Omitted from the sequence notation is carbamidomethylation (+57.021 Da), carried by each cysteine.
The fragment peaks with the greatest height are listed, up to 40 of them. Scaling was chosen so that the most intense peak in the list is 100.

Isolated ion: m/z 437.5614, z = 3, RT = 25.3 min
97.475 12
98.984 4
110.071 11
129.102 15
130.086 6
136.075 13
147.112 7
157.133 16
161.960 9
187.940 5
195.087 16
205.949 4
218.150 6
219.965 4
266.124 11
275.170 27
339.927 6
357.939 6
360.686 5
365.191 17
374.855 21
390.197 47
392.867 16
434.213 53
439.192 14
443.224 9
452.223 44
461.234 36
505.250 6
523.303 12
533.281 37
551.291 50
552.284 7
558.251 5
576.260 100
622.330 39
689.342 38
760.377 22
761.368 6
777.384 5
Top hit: HGAVSVALDAN(+0.98)GAK (99%)
Chemical formula: C55H91N17O20; Mass error: -0.2 ppm; Share of listed intensity explained: 76%; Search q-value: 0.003; Species: Paramecium tetraurelia; Observed mass: 1309.662 Da
What each peak is: imm(H) at 110.071 | y1-18 at 129.102 | y1-17 at 130.086 | y1 at 147.112 | b2 at 195.087 | y2 at 218.150 | b3 at 266.124 | y3 at 275.170 | b4 at 365.191 | y4 at 390.197 | b5-18 at 434.213 | b5 at 452.223 | y5 at 461.234 | b6-18 at 533.281 | b6 at 551.291 | y6-18 at 558.251 | y6 at 576.260 | b7 at 622.330 | y7 at 689.342 | y8 at 760.377

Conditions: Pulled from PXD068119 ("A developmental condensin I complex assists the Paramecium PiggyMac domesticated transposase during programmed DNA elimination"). The sample was taken from Paramecium tetraurelia. The sample was digested using trypsin. For these measurements the instrument was timsTOF Pro 2.